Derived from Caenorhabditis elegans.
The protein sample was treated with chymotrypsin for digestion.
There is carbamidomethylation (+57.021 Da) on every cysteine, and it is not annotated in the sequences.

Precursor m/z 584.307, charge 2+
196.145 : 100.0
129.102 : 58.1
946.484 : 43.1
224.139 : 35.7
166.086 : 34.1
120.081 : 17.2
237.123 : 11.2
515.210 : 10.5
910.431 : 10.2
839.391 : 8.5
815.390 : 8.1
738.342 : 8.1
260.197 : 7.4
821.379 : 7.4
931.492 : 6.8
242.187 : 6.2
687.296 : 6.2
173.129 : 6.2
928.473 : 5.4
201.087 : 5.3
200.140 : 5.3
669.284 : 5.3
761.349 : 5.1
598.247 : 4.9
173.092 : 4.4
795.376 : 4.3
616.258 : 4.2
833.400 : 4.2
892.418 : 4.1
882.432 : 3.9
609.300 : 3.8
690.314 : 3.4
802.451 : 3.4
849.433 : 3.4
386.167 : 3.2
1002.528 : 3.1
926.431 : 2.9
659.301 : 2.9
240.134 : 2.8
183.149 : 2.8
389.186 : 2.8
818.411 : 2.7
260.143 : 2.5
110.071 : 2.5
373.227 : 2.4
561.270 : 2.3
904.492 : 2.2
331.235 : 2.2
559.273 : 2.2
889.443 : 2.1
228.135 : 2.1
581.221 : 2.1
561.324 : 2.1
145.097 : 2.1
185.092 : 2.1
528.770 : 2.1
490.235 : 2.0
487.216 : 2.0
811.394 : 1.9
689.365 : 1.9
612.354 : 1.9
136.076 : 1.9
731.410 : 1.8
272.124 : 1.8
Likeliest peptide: LKMKETAEAF
Probability: 98%
Next best: none
Formula: C52H86N12O16S
Explained intensity: 17%
Cleavages seen: 6 of 9
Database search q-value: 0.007
Protein match: Heat shock protein hsp-1 (hsp-1, P09446)
Residues: 126-135
Measured neutral mass: 1166.599 Da
Residues the ladder does not order: L1-K2, K4-T6
Fragment ions:
196.145 : 100.0 "n/a"
129.102 : 58.1 "n/a"
946.484 : 43.1 "n/a"
224.139 : 35.7 "n/a"
166.086 : 34.1 "y1"
120.081 : 17.2 "immonium F"
237.123 : 11.2 "y2"
515.210 : 10.5 "n/a"
910.431 : 10.2 "n/a"
839.391 : 8.5 "n/a"
815.390 : 8.1 "n/a"
738.342 : 8.1 "n/a"
260.197 : 7.4 "n/a"
821.379 : 7.4 "n/a"
931.492 : 6.8 "b8"
242.187 : 6.2 "b2"
687.296 : 6.2 "n/a"
173.129 : 6.2 "n/a"
928.473 : 5.4 "n/a"
201.087 : 5.3 "n/a"
200.140 : 5.3 "n/a"
669.284 : 5.3 "n/a"
761.349 : 5.1 "n/a"
598.247 : 4.9 "n/a"
173.092 : 4.4 "n/a"
795.376 : 4.3 "n/a"
616.258 : 4.2 "n/a"
833.400 : 4.2 "n/a"
892.418 : 4.1 "n/a"
882.432 : 3.9 "n/a"
609.300 : 3.8 "n/a"
690.314 : 3.4 "n/a"
802.451 : 3.4 "b7"
849.433 : 3.4 "n/a"
386.167 : 3.2 "n/a"
1002.528 : 3.1 "b9"
926.431 : 2.9 "y8"
659.301 : 2.9 "n/a"
240.134 : 2.8 "n/a"
183.149 : 2.8 "n/a"
389.186 : 2.8 "n/a"
818.411 : 2.7 "n/a"
260.143 : 2.5 "n/a"
110.071 : 2.5 "n/a"
373.227 : 2.4 "b3"
561.270 : 2.3 "n/a"
904.492 : 2.2 "n/a"
331.235 : 2.2 "n/a"
559.273 : 2.2 "n/a"
889.443 : 2.1 "n/a"
228.135 : 2.1 "n/a"
581.221 : 2.1 "n/a"
561.324 : 2.1 "n/a"
145.097 : 2.1 "n/a"
185.092 : 2.1 "n/a"
528.770 : 2.1 "n/a"
490.235 : 2.0 "n/a"
487.216 : 2.0 "n/a"
811.394 : 1.9 "n/a"
689.365 : 1.9 "n/a"
612.354 : 1.9 "b5-H2O"
136.076 : 1.9 "n/a"
731.410 : 1.8 "b6"
272.124 : 1.8 "n/a"